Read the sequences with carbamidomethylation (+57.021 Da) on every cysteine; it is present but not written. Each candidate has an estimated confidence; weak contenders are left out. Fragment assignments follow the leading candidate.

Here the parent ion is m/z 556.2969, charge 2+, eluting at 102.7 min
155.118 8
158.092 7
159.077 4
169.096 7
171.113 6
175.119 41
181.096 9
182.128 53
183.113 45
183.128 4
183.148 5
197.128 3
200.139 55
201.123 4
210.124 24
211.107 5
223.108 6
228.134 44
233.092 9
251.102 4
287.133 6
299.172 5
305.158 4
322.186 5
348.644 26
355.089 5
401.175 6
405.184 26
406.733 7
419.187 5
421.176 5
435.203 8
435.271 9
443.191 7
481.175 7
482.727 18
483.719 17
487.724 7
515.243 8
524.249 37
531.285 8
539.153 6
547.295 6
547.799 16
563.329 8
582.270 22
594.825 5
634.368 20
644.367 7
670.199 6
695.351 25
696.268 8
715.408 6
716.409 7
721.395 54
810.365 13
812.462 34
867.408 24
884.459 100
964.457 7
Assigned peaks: y1-NH3+ at 158.092; internal SA at 159.077; y1+ at 175.119; a2+ at 200.139; b2-H2O+ at 210.124; b2-NH3+ at 211.107; internal YS-CO at 223.108; b2+ at 228.134; internal YS-H2O at 233.092; internal YS at 251.102; internal SAQ at 287.133; y2-NH3+ at 305.158; y2+ at 322.186; y3+ at 435.271; parent-H2O++ at 547.295; y4+ at 563.329; y5+ at 634.368; y6+ at 721.395; y7+ at 884.459
Candidate: QVYSAQLFR (confidence 99%)
Modifications: none | Elemental formula: C51H78N14O14 | Theoretical neutral mass: 1110.5822 Da | Share of listed intensity explained: 44% | Backbone bonds with an ion: 7 of 8 | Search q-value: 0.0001 | Source protein: Gluconate dehydrogenase (PA2265, Q9I1K8) | Observed mass: 1110.579 Da
Apparently also in the isolation window: M[Oxidation]PGDLFMER/2 at m/z 556.25, with y3+ at 435.203; y4+ at 582.270; y5+ at 695.351; y8+ at 964.457

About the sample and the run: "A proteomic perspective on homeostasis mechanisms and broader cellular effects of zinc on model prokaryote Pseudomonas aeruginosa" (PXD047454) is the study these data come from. Material from Pseudomonas aeruginosa PAO1 was analysed. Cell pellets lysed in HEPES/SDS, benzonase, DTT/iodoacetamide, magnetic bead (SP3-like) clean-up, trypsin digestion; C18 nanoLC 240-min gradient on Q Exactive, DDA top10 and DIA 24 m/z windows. Conditions of this sample: material: cells; medium: M9 minimal medium; time: 16 h (mid-log phase). Proteins were digested with trypsin. The data come from Q Exactive.